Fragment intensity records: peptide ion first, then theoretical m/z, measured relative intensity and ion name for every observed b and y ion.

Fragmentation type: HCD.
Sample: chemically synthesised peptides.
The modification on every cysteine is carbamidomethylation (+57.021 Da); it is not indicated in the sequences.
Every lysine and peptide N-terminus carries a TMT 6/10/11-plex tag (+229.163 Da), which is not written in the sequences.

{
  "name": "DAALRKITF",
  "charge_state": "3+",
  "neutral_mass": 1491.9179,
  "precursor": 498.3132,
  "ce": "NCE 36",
  "masses": [166.086, 267.134, 345.197, 378.732, 416.234, 447.292, 487.271, 539.353, 574.871, 600.355, 737.476, 756.457],
  "heights": [20, 18, 38, 11, 26, 4, 78, 7, 100, 25, 20, 9],
  "annotation": ["y1", "y2", "b1", "b5^2", "b2", "y5^2", "b3", "y7^2", "y8^2", "b4", "y4", "b5"]
}

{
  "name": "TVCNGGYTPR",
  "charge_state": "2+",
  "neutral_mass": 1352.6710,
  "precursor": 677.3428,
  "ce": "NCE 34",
  "masses": [175.119, 272.172, 331.218, 373.219, 430.286, 590.317, 650.326, 704.360, 761.381, 764.369, 818.403, 924.399, 981.466, 1023.468, 1082.514],
  "heights": [56, 63, 100, 14, 49, 28, 40, 18, 14, 30, 91, 70, 60, 63, 86],
  "annotation": ["y1", "y2", "b1", "y3", "b2", "b3", "y6", "b4", "b5", "y7", "b6", "y8", "b7", "y9", "b8"]
}

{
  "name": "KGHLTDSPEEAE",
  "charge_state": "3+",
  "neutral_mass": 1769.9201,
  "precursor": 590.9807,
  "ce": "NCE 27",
  "masses": [148.060, 219.098, 348.140, 391.258, 447.800, 498.324, 555.837, 574.235, 599.353, 647.880, 712.401, 776.922, 812.441],
  "heights": [30, 30, 3, 1, 3, 3, 23, 3, 44, 2, 63, 100, 36],
  "annotation": ["y1", "y2", "y3", "b3^2", "b4^2", "b5^2", "b6^2", "y5", "b7^2", "b8^2", "b9^2", "b10^2", "b11^2"]
}

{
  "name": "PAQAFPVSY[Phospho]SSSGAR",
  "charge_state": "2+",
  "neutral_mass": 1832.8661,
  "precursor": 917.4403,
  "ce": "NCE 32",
  "masses": [175.119, 246.156, 303.178, 327.223, 390.210, 398.260, 477.242, 526.319, 564.274, 597.356, 744.424, 807.303, 841.477, 894.335, 940.545, 993.404, 1027.577, 1090.456, 1237.525, 1308.562, 1357.639, 1444.671, 1507.658, 1659.762],
  "heights": [36, 7, 12, 2, 11, 44, 8, 59, 5, 74, 100, 5, 4, 13, 21, 4, 6, 69, 24, 22, 4, 2, 5, 9],
  "annotation": ["y1", "y2", "y3", "b1", "y4", "b2", "y5", "b3", "y6", "b4", "b5", "y7", "b6", "y8", "b7", "y9", "b8", "y10", "y11", "y12", "b10", "b11", "y14", "b14"]
}

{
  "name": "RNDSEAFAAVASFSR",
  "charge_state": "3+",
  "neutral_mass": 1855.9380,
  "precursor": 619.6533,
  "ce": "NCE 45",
  "masses": [175.119, 193.639, 250.661, 262.151, 308.174, 351.690, 386.271, 409.219, 416.212, 451.730, 496.251, 500.314, 525.264, 560.783, 567.289, 596.301, 615.341, 645.836, 666.357, 702.373, 737.394, 808.431, 831.416, 902.453, 955.500, 1026.537, 1049.521, 1120.558, 1191.596, 1242.611],
  "heights": [52, 10, 9, 11, 100, 16, 8, 10, 77, 48, 22, 4, 42, 37, 43, 21, 16, 2, 25, 5, 25, 21, 24, 17, 6, 3, 5, 3, 3, 3],
  "annotation": ["y1", "b1^2", "b2^2", "y2", "b3^2", "b4^2", "b1", "y3", "b5^2", "b6^2", "y4", "b2", "b7^2", "b8^2", "y5", "b9^2", "b3", "b10^2", "y6", "b4", "y7", "y8", "b5", "b6", "y9", "y10", "b7", "b8", "b9", "y12"]
}

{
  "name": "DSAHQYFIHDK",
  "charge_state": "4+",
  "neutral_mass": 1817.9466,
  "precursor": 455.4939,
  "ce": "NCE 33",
  "masses": [314.684, 320.666, 345.197, 371.226, 376.276, 384.696, 432.229, 439.570, 443.558, 444.761, 466.227, 481.900, 491.303, 503.266, 526.292, 539.761, 590.322, 596.303, 628.362, 640.325, 658.851, 741.446, 768.384],
  "heights": [65, 16, 3, 7, 69, 56, 16, 8, 5, 10, 65, 7, 100, 23, 27, 50, 10, 8, 43, 24, 6, 5, 3],
  "annotation": ["y3^2", "b4^2", "b1", "y4^2", "y1", "b5^2", "b2", "y8^3", "b9^3", "y5^2", "b6^2", "b10^3", "y2", "b3", "y6^2", "b7^2", "y7^2", "b8^2", "y3", "b4", "y8^2", "y4", "b5"]
}

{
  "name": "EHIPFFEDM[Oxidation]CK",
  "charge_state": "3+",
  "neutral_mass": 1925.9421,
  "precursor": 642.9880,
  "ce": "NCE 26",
  "masses": [248.639, 268.657, 305.182, 342.175, 353.708, 359.213, 376.276, 399.688, 427.242, 464.209, 496.272, 500.776, 536.306, 537.744, 565.298, 609.356, 622.811, 659.804, 683.342, 696.329, 716.346, 776.344, 798.369, 853.477, 927.411, 1000.545, 1074.480, 1129.588, 1221.548, 1244.615, 1318.601],
  "heights": [1, 2, 8, 10, 13, 2, 20, 12, 36, 4, 30, 16, 37, 12, 25, 100, 33, 64, 16, 13, 4, 4, 28, 14, 20, 7, 13, 7, 3, 3, 3],
  "annotation": ["b2^2", "y2^2", "b3^2", "y3^2", "b4^2", "b1", "y1", "y4^2", "b5^2", "y5^2", "b2", "b6^2", "y2", "y6^2", "b7^2", "b3", "b8^2", "y8^2", "y3", "b9^2", "y9^2", "b10^2", "y4", "b5", "y5", "b6", "y6", "b7", "y7", "b8", "y8"]
}

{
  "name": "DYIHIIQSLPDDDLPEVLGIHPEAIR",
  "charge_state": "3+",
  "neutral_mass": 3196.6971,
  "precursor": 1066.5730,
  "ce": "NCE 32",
  "masses": [175.119, 345.197, 359.240, 379.705, 436.247, 492.789, 508.260, 552.830, 556.819, 585.336, 600.335, 621.345, 656.877, 665.878, 722.394, 758.403, 820.430, 835.478, 871.488, 877.944, 892.500, 934.486, 943.486, 984.572, 1005.584, 1104.652, 1112.630, 1199.662, 1312.746, 1330.748, 1443.832, 1885.965],
  "heights": [20, 13, 20, 100, 80, 53, 13, 13, 80, 87, 60, 40, 13, 60, 73, 67, 13, 13, 47, 40, 73, 40, 13, 53, 40, 27, 13, 13, 20, 73, 13, 13],
  "annotation": ["y1", "b1", "y3", "b4^2", "b5^2", "b6^2", "b2", "y10^2", "b7^2", "y5", "b8^2", "b3", "b9^2", "y12^2", "y6", "b4", "b12^2", "y7", "b5", "b13^2", "y8", "b14^2", "y17^2", "b6", "y9", "y10", "b7", "b8", "b9", "y12", "y13", "y17"]
}

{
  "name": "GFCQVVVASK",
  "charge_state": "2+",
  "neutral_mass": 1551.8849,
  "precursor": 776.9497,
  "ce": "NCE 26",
  "masses": [287.192, 376.276, 434.260, 463.308, 534.345, 594.291, 633.413, 722.349, 821.418, 831.550, 920.486, 959.609, 1019.555, 1090.592, 1119.639, 1177.624],
  "heights": [26, 38, 24, 60, 100, 16, 73, 53, 87, 42, 98, 17, 95, 46, 34, 37],
  "annotation": ["b1", "y1", "b2", "y2", "y3", "b3", "y4", "b4", "b5", "y6", "b6", "y7", "b7", "b8", "y8", "b9"]
}

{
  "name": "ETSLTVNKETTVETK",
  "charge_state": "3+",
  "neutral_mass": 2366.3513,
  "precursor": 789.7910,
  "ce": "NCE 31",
  "masses": [359.213, 376.276, 477.323, 606.366, 660.377, 666.400, 697.419, 705.434, 730.922, 754.440, 761.424, 781.445, 803.974, 806.482, 831.969, 854.498, 881.504, 907.530, 911.040, 946.025, 954.556, 996.549, 1005.080, 1036.572],
  "heights": [30, 36, 43, 40, 20, 38, 11, 28, 100, 39, 12, 63, 26, 31, 46, 29, 37, 32, 19, 58, 20, 22, 54, 22],
  "annotation": ["b1", "y1", "y2", "y3", "b4", "b8^2", "y8^2", "y4", "b9^2", "y9^2", "b5", "b10^2", "y10^2", "y5", "b11^2", "y11^2", "b12^2", "y6", "y12^2", "b13^2", "y13^2", "b14^2", "y14^2", "y7"]
}

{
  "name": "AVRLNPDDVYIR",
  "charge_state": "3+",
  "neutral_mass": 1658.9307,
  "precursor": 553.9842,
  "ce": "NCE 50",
  "masses": [175.119, 278.692, 288.203, 301.207, 392.256, 400.276, 440.782, 451.266, 498.295, 550.335, 555.809, 665.362, 669.461, 780.389, 783.504, 877.441, 991.484, 995.584, 1104.568, 1110.610],
  "heights": [100, 14, 12, 65, 15, 44, 3, 14, 32, 47, 73, 23, 4, 10, 4, 14, 4, 5, 3, 13],
  "annotation": ["y1", "b3^2", "y2", "b1", "b5^2", "b2", "b6^2", "y3", "b7^2", "y4", "b8^2", "y5", "b4", "y6", "b5", "y7", "y8", "b7", "y9", "b8"]
}

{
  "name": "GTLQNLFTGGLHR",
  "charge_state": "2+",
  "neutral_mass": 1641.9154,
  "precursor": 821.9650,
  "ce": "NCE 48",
  "masses": [175.119, 287.192, 312.178, 388.239, 482.283, 501.323, 539.305, 629.382, 640.353, 743.425, 787.421, 856.509, 1003.577, 1255.691],
  "heights": [100, 48, 16, 81, 6, 43, 13, 53, 7, 66, 5, 17, 7, 3],
  "annotation": ["y1", "b1", "y2", "b2", "y4", "b3", "y5", "b4", "y6", "b5", "y7", "b6", "b7", "y11"]
}

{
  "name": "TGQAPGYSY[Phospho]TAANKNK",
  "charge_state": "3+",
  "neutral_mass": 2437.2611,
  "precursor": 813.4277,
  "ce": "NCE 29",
  "masses": [331.218, 376.276, 388.239, 424.292, 481.313, 490.319, 516.298, 516.832, 552.351, 587.335, 602.874, 684.388, 724.389, 741.409, 767.905, 847.577, 849.437, 877.948, 904.473, 926.474, 961.620, 961.992, 974.982, 1032.004, 1054.533],
  "heights": [23, 15, 6, 20, 31, 19, 48, 31, 14, 100, 12, 6, 5, 8, 18, 7, 10, 16, 12, 97, 6, 14, 18, 8, 9],
  "annotation": ["b1", "y1", "b2", "y3^2", "y4^2", "y2", "b3", "y5^2", "y6^2", "b4", "y7^2", "b5", "y8^2", "b6", "y9^2", "y3", "y10^2", "y11^2", "b7", "y12^2", "y4", "y13^2", "b14^2", "b15^2", "y15^2"]
}

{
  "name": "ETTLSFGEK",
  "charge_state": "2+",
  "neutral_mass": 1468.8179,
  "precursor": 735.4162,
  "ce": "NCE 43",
  "masses": [359.213, 376.276, 460.260, 505.318, 561.308, 562.340, 674.392, 709.408, 761.424, 796.440, 908.493, 909.524, 965.514, 1010.572, 1094.557, 1111.620],
  "heights": [100, 66, 55, 15, 67, 45, 33, 20, 27, 29, 5, 9, 7, 5, 4, 6],
  "annotation": ["b1", "y1", "b2", "y2", "b3", "y3", "b4", "y4", "b5", "y5", "b6", "y6", "b7", "y7", "b8", "y8"]
}